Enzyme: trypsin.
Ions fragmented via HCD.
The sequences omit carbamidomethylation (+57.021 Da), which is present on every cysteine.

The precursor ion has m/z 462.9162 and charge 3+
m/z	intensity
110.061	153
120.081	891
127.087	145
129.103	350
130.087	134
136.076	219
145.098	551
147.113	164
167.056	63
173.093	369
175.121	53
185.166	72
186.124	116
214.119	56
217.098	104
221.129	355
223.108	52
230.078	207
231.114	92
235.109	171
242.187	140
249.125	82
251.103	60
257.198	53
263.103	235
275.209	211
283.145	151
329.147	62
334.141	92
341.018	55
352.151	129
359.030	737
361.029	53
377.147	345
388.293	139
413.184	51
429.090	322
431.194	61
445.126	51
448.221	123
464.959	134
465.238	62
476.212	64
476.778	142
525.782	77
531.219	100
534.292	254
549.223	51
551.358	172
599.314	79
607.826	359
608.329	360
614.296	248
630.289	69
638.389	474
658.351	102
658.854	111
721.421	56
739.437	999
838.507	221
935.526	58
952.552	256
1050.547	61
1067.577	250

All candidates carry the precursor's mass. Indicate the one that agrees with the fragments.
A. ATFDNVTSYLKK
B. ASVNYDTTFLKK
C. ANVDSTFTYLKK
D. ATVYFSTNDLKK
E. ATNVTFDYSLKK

Choice A (ATFDNVTSYLKK). b and y ions matched in the spectrum: 14 for A, 4 for B, 5 for C, 6 for D and 7 for E.

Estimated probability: 99%
Annotation:
  120.081 F immonium
  129.103 y(1)-H2O
  130.087 y(1)-NH3
  136.076 Y immonium
  145.098 a(2)
  147.113 y(1)
  173.093 b(2)
  186.124 internal-NV-CO
  214.119 internal-NV
  221.129 internal-TF-CO
  223.108 internal-SY-CO
  230.078 internal-DN
  231.114 internal-TF-H2O
  235.109 internal-FD-CO
  242.187 internal-LK
  249.125 internal-TF
  251.103 internal-SY
  257.198 y(2)-H2O
  263.103 internal-FD
  275.209 y(2)
  329.147 internal-DNV
  334.141 internal-TSY-H2O
  352.151 internal-TSY
  377.147 internal-FDN
  388.293 y(3)
  465.238 internal-TSYL
  476.212 internal-FDNV
  476.778 y(8)++
  525.782 y(9)-NH3++
  531.219 b(5)-H2O
  534.292 y(9)++
  551.358 y(4)
  599.314 y(10)-NH3++
  607.826 y(10)++
  608.329 y(10)++ M+1
  630.289 b(6)-H2O
  638.389 y(5)
  658.351 y(11)++
  658.854 y(11)++ M+1
  721.421 y(6)-H2O
  739.437 y(6)
  838.507 y(7)
  935.526 y(8)-NH3
  952.552 y(8)
  1050.547 y(9)-NH3
  1067.577 y(9)